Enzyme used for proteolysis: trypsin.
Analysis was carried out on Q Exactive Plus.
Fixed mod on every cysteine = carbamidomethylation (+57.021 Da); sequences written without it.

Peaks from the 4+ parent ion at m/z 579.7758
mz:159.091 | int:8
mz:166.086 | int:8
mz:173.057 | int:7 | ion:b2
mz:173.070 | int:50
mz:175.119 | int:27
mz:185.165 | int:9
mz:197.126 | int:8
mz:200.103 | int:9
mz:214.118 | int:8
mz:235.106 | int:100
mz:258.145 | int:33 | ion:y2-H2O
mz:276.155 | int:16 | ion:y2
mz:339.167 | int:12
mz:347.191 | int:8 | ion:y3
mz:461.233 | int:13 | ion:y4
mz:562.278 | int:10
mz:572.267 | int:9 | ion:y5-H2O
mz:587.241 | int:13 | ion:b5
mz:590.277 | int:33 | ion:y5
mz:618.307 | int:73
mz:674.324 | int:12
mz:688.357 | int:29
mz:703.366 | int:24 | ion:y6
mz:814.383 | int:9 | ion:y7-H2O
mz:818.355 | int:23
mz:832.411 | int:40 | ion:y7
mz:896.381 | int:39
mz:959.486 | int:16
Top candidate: DGEERPKVEDVTEELENAEK (probable, 90%)
Mods: none
Theoretical neutral mass: 2315.0765 Da
Precursor mass error: -1.0 ppm
Share of listed intensity explained: 32%
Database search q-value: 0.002
Source protein: Heat shock protein 90, putative (PBANKA_0805700, A0A509ANB9)
Position in protein: 246-265
Species: Plasmodium berghei
Precursor neutral mass: 2315.074 Da